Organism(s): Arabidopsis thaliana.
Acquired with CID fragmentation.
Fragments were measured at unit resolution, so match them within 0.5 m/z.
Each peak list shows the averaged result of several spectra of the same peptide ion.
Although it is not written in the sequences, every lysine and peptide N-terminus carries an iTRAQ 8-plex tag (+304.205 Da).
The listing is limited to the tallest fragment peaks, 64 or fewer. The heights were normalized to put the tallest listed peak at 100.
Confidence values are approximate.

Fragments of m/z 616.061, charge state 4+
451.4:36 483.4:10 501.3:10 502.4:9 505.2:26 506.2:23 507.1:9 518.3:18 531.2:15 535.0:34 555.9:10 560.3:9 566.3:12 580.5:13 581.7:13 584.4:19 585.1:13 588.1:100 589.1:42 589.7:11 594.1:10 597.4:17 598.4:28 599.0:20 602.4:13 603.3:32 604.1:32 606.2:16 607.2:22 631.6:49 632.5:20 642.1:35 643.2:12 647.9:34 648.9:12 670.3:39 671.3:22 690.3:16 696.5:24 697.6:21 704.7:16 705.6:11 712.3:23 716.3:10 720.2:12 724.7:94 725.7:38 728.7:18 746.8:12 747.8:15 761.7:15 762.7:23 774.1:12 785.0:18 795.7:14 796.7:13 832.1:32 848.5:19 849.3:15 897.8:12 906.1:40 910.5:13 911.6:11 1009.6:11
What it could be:
* AGSMDN(deam)GDGIAVGWLGHPVFR, 99%
Modifications: deamidation on N6
Elemental formula: C102[13C]7H165N30[15N]O32S
Share of listed intensity explained: 18%
Bonds covered: 8 of 20
Matched peaks: [(451.4, "y12 3+"), (518.3, "y4"), (535.0, "y9 2+"), (584.4, "y10 2+"), (647.9, "b11 2+"), (712.3, "y6"), (762.7, "y14 2+"), (848.5, "y16 2+"), (906.1, "y17 2+")]